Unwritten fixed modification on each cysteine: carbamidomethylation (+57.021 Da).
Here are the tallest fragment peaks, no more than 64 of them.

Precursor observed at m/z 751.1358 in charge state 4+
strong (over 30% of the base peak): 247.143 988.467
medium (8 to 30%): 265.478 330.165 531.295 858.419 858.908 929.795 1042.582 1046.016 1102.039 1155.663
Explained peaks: b3 at 330.17 | y24^3 at 929.80 | y16^2 at 988.47
Proposed sequence: TLDLGGDKLLPYMELEREDNPALGWR
Posterior probability: 0.60
Alternatives: other 0.40
Observed mass: 3000.514 Da

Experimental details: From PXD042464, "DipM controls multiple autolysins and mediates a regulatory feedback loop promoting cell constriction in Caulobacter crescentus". Origin (species): Caulobacter vibrioides. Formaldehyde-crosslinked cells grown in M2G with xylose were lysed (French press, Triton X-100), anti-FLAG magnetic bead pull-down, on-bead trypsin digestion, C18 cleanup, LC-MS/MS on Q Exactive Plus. The sample: strain: NA1000 derivative; material: cells; extract: anti-FLAG co-immunoprecipitation after formaldehyde crosslinking. Proteolysis was carried out with trypsin. MS/MS on Q Exactive Plus, fragmentation by HCD.